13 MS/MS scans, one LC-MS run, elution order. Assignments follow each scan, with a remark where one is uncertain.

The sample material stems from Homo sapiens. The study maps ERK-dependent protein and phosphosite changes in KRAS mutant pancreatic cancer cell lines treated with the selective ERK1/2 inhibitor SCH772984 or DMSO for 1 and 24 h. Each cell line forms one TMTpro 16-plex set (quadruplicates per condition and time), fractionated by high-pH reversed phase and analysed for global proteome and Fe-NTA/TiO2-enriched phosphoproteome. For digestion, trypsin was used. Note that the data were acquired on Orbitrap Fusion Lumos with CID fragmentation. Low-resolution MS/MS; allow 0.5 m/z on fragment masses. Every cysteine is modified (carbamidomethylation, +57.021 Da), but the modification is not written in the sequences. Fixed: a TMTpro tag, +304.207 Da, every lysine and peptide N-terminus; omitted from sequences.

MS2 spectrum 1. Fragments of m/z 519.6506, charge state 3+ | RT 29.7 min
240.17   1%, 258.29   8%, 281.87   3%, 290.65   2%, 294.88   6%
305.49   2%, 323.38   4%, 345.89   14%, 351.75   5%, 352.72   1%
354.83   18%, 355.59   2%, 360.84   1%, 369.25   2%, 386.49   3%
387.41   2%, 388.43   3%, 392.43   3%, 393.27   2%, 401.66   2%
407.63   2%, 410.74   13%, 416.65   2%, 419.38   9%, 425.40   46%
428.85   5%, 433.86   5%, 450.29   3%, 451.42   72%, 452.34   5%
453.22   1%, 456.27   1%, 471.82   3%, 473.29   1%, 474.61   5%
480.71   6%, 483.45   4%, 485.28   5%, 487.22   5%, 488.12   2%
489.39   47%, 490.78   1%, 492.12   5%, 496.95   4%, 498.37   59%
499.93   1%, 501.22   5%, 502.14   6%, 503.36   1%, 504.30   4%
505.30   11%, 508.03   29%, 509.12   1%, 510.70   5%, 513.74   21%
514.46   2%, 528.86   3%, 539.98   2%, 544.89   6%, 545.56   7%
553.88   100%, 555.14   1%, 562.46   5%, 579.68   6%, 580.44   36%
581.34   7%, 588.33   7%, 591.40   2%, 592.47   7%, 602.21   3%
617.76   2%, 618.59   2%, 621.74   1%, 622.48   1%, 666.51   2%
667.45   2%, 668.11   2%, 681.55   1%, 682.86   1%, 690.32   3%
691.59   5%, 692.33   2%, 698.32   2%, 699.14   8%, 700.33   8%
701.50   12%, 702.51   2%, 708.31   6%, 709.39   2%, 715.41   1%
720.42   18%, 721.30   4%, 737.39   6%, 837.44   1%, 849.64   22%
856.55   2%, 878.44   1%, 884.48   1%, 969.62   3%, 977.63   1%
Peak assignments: none made
Candidates: no peptide assigned

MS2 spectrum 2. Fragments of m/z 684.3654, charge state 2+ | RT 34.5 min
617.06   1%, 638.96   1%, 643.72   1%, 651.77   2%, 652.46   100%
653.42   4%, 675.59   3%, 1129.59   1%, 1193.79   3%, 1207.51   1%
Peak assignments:
1193.79: b8
675.59: p-H2O²⁺
Candidates:
1. M[Oxidation]NLSAIQDR | doubtful

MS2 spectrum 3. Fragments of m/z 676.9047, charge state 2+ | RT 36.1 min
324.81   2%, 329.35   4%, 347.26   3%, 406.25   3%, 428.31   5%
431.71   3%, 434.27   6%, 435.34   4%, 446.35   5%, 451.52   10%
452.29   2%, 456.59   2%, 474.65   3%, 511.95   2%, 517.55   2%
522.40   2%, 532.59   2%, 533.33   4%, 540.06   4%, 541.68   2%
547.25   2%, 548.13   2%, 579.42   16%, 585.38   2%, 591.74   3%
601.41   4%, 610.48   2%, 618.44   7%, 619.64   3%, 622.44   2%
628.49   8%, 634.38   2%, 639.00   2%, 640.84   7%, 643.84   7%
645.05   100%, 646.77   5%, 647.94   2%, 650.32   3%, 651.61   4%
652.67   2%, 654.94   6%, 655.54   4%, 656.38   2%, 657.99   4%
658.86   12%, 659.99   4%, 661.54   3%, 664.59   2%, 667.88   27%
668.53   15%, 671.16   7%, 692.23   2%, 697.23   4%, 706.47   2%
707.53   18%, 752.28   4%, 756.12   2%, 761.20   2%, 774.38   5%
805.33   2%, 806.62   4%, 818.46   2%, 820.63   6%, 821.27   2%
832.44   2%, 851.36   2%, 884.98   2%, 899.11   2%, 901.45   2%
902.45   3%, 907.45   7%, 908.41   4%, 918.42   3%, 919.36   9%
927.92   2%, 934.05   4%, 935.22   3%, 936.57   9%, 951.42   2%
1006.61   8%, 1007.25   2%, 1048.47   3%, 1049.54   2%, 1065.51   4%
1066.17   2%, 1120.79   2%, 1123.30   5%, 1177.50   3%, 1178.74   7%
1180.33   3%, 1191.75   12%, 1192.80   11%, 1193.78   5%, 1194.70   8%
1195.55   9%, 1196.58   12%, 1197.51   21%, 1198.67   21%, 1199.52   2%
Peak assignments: none made
Candidates: none found

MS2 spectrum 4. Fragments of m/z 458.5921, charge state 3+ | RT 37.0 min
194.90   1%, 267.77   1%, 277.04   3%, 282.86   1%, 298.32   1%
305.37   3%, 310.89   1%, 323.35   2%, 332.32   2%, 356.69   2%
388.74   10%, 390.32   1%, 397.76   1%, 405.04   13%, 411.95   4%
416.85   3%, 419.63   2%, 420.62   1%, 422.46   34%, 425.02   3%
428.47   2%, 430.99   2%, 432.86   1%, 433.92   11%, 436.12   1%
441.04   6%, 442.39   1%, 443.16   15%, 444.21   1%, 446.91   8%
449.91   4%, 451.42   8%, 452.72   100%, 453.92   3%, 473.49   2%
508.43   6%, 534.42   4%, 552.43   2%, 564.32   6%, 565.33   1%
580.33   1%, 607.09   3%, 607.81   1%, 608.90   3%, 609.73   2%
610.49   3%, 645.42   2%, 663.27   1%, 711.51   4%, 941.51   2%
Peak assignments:
451.42: y1 +K
508.43: y2 +G
405.04: y5²⁺ +VDS
433.92: b5²⁺
452.72: p-H2O³⁺
Candidates:
1. MEVDSGK | tentative

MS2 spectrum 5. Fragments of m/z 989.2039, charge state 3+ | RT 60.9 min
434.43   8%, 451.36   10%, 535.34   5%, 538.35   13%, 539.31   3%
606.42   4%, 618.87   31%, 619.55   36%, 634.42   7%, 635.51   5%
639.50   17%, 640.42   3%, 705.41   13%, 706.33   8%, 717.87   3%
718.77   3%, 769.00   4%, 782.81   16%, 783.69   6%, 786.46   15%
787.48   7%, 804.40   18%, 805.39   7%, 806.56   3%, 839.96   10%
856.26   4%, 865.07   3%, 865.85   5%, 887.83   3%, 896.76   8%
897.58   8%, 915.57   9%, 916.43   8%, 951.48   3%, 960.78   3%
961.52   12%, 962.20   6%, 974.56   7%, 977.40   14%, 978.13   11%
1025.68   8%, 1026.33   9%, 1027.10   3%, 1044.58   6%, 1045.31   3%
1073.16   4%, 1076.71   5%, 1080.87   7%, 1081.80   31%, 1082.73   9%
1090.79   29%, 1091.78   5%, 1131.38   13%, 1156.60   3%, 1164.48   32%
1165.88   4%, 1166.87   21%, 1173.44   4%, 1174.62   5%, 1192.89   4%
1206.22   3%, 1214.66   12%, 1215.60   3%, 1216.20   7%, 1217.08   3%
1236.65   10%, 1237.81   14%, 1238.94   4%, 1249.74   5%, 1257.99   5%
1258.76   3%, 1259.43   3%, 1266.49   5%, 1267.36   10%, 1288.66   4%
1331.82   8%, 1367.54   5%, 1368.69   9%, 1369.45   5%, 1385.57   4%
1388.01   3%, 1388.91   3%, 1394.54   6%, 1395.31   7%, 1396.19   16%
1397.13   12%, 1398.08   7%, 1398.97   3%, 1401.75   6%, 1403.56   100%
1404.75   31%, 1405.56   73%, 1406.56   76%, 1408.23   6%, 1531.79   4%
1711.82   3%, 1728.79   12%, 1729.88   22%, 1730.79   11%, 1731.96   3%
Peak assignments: none made
Candidates: unassigned

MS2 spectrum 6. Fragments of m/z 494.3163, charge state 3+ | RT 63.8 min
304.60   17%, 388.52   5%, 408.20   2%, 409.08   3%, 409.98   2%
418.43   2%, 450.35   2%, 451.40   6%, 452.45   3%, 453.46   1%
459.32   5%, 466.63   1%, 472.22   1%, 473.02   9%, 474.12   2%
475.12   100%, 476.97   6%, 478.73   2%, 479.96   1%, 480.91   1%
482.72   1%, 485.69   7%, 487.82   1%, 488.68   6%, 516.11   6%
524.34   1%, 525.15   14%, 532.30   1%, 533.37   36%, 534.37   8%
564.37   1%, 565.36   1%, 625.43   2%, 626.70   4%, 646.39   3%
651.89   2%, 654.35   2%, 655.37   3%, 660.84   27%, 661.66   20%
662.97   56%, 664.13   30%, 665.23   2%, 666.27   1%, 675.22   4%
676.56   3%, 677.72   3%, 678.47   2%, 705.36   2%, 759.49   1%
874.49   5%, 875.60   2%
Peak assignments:
451.40: y1 +K
304.60: y2²⁺ +R
475.12: y5²⁺ +LLD
533.37: b2 +ID
646.39: b3 +L
874.49: b5 +LD
516.11: b6²⁺ +R
534.37: b2 iso1
875.60: b5 iso1
Candidates:
1. IDLLDRK | leaning

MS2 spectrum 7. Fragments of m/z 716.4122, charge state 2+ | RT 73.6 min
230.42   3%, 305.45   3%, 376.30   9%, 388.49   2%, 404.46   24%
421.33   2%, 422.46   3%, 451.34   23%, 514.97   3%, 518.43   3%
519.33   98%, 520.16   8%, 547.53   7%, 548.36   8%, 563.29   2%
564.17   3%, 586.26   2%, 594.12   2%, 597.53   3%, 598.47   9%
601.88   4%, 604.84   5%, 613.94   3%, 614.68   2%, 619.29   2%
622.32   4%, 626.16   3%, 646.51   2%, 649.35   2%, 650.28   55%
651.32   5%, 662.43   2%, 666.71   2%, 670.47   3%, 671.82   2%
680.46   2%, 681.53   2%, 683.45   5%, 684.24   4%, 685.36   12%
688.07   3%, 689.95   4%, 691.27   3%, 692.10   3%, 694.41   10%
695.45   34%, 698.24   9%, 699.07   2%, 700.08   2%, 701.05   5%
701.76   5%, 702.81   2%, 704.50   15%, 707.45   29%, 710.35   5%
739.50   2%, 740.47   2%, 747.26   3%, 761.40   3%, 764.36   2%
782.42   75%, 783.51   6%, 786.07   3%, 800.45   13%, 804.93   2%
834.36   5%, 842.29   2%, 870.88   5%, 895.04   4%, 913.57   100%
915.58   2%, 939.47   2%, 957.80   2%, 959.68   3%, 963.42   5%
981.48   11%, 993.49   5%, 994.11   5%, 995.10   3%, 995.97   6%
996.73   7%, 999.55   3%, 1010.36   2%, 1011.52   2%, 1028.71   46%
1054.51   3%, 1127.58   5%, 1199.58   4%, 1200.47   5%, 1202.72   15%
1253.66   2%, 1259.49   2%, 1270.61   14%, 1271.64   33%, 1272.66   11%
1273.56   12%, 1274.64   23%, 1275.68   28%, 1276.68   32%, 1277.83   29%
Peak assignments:
451.34: y1 +K
598.47: y2 +F
685.36: y3 +S
782.42: y4 +P
913.57: y5 +M
1028.71: y6 +D
404.46: b1 +V
519.33: b2 +D
650.28: b3 +M
834.36: b5 +PS
981.48: b6 +F
1011.52: y6-NH3
963.42: b6-H2O
376.30: a1
622.32: a3
707.45: p-H2O²⁺
520.16: b2 iso1
651.32: b3 iso1
783.51: y4 iso1
Candidates:
1. VDMPSFK | confident
Elemental formula: C53[13C]14H108N10[15N]4O17S; Share of listed intensity explained: 52%; Protein: Protein AHNAK2 (AHNAK2, Q8IVF2); Order not shown by the fragments: none

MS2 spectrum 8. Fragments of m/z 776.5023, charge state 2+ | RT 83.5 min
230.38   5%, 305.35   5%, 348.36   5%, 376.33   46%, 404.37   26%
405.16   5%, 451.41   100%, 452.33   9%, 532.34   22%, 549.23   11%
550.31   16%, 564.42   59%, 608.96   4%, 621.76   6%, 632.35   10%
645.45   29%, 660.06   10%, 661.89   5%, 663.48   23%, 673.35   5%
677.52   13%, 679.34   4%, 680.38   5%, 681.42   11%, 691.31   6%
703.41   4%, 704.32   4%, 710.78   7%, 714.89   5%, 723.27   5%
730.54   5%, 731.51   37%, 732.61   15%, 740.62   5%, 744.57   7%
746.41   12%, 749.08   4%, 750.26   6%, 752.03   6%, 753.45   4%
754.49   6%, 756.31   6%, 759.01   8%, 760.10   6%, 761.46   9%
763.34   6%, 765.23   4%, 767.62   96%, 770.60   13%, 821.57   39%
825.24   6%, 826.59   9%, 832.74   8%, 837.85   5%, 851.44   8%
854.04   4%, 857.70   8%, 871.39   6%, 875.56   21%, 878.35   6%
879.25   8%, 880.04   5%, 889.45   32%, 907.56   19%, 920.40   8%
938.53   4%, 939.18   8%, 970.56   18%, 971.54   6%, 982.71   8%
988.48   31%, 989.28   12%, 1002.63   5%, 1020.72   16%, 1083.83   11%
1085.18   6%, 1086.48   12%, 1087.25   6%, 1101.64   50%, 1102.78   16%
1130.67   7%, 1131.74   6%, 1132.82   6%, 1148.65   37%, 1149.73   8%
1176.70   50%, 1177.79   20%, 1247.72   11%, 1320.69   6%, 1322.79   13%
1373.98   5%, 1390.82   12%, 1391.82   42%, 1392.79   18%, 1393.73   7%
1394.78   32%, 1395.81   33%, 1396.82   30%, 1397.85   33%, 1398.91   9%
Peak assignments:
451.41: y1 +K
564.42: y2 +I
677.52: y3 +I
907.56: y5 +ET
1020.72: y6 +L
1148.65: y7 +Q
404.37: b1 +V
532.34: b2 +Q
645.45: b3 +L
875.56: b5 +ET
988.48: b6 +I
1101.64: b7 +I
761.46: y4-NH3
1002.63: y6-H2O
1130.67: y7-H2O
970.56: b6-H2O
376.33: a1
767.62: p-H2O²⁺
452.33: y1 iso1
1102.78: b7 iso1
1149.73: y7 iso1
Candidates:
1. VQLETIIK | leaning

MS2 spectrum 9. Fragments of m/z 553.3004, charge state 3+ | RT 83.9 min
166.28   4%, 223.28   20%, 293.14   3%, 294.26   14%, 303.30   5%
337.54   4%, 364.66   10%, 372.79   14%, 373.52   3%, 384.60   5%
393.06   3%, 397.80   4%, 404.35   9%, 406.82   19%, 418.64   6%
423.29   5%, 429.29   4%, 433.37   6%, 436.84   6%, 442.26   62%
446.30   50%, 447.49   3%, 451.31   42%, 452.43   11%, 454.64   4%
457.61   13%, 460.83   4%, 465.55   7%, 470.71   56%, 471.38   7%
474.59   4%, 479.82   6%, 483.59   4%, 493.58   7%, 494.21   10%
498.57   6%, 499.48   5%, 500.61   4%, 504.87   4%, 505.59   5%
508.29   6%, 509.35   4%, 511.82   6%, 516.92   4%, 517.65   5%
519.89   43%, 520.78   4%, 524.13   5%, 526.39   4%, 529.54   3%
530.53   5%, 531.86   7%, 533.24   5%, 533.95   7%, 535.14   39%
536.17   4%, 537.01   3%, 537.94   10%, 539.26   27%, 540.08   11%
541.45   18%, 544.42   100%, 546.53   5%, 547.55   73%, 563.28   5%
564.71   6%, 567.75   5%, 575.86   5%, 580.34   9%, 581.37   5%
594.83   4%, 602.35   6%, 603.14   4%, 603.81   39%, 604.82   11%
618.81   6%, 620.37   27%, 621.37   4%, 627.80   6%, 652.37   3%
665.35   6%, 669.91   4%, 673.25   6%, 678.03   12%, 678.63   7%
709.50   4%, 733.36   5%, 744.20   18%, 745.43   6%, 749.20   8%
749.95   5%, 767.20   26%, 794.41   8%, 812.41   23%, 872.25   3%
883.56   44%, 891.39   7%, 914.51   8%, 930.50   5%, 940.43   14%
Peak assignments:
404.35: y3 +TQR
533.24: y4 +E
620.37: y5 +S
767.20: y6 +F
457.61: y7²⁺ +F
602.35: b3 +LPS
673.25: b4 +A
744.20: b5 +A
372.79: b5²⁺
891.39: b6 +F
446.30: b6²⁺
519.89: b7²⁺ +F
547.55: p-H2O³⁺
621.37: y5 iso1
Candidates:
1. LPSAAFFSETQR | confident
Elemental formula: C69[13C]7H117N17[15N]2O22; Share of listed intensity explained: 25%; Protein: eIF-2-alpha kinase GCN2 (EIF2AK4, Q9P2K8); Order not shown by the fragments: L1-S3, T10-R12

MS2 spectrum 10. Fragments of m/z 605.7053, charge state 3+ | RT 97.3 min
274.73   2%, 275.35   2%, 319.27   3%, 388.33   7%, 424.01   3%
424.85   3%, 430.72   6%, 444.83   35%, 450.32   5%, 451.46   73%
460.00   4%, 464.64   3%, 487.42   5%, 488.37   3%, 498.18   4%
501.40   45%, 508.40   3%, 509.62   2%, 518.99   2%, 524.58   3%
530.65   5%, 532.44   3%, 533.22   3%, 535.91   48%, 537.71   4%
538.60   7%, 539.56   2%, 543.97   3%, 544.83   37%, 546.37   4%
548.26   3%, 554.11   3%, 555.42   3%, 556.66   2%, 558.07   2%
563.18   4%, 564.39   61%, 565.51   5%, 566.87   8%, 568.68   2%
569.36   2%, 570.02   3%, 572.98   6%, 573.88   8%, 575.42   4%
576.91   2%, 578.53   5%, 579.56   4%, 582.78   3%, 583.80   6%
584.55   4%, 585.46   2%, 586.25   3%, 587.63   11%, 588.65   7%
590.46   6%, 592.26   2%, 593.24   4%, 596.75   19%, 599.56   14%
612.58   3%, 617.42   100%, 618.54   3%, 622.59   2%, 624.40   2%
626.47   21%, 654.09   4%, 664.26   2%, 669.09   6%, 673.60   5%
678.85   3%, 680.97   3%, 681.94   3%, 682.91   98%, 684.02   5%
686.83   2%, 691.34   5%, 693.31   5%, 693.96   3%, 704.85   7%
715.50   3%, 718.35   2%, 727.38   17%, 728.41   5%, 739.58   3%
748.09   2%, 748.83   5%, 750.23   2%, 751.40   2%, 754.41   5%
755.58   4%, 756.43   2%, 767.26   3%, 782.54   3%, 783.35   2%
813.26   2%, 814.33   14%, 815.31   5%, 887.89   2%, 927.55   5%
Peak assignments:
451.46: y1 +K
564.39: y2 +L
727.38: y3 +Y
814.33: y4 +S
927.55: y5 +I
444.83: b5²⁺
501.40: b6²⁺ +I
544.83: b7²⁺ +S
626.47: b8²⁺ +Y
682.91: b9²⁺ +L
535.91: b7-H2O²⁺
617.42: b8-H2O²⁺
565.51: y2 iso1
728.41: y3 iso1
815.31: y4 iso1
Candidates:
1. VHAYIISYLK | fairly confident
Elemental formula: C75[13C]14H141N15[15N]4O20; Share of listed intensity explained: 63%; Order not shown by the fragments: V1-I5

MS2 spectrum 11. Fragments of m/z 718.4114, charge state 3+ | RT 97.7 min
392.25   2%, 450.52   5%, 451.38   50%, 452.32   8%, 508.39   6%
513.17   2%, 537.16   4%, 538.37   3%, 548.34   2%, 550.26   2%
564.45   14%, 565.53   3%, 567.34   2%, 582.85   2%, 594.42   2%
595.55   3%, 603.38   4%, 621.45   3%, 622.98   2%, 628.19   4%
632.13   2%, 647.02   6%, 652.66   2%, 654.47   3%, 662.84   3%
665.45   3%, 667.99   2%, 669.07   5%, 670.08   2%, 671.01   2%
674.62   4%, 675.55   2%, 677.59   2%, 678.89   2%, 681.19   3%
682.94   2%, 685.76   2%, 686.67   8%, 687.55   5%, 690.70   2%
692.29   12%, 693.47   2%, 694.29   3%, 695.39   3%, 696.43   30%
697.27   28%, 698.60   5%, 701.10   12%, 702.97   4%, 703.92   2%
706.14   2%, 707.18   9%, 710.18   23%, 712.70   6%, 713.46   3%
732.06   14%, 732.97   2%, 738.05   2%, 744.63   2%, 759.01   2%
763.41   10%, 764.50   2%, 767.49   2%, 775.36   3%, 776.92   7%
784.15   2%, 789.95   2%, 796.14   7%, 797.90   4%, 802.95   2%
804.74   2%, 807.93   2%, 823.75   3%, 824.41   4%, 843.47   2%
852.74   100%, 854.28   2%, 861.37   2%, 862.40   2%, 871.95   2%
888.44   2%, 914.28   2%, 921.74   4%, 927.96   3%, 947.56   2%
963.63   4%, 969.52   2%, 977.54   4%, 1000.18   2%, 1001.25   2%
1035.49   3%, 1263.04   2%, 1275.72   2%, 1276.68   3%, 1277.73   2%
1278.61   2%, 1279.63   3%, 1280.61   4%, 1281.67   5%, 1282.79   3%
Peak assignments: none made
Candidates: no peptide assigned

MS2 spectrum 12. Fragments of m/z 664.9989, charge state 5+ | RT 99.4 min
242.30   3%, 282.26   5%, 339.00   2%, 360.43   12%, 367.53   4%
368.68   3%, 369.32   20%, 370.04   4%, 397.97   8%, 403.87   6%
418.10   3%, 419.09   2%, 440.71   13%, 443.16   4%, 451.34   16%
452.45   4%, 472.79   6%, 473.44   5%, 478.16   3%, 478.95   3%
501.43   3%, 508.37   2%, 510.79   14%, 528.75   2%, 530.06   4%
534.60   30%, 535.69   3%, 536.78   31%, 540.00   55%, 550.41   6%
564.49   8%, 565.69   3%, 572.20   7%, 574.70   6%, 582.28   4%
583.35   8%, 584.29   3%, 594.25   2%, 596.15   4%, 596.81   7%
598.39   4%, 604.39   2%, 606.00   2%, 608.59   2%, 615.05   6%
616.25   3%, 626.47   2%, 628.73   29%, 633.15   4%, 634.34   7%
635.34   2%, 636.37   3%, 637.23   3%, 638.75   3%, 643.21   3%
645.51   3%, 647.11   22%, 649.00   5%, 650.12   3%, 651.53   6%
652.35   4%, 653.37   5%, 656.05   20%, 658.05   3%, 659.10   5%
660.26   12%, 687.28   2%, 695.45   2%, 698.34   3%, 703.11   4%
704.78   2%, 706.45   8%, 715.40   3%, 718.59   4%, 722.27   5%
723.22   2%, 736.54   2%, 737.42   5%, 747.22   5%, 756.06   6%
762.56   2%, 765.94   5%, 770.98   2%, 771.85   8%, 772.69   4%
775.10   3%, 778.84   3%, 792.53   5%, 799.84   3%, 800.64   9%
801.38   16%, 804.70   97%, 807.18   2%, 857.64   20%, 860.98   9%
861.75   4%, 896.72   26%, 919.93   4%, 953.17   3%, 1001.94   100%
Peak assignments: none made
Candidates: none found

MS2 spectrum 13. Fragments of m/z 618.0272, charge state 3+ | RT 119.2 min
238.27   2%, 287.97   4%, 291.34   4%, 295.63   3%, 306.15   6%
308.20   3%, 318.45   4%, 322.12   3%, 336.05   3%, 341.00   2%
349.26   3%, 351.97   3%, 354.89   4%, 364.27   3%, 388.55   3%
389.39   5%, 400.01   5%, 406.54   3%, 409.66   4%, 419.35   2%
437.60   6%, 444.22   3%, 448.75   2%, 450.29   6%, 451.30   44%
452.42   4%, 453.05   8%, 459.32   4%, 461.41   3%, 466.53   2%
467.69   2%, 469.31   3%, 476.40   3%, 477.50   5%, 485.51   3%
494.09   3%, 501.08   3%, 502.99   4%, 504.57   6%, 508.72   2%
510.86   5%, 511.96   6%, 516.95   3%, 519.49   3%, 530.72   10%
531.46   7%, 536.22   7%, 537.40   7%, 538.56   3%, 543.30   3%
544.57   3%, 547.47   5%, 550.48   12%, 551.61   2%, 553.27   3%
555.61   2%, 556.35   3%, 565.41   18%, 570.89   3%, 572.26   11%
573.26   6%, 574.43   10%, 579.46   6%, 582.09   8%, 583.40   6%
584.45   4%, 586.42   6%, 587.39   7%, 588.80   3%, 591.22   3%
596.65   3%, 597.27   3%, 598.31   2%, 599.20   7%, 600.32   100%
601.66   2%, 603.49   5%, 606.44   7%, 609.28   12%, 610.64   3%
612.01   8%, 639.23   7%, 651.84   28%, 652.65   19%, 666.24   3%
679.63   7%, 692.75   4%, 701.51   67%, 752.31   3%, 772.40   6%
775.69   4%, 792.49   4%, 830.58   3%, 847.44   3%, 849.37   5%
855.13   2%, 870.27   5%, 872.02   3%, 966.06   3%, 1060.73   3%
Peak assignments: none made
Candidates: unknown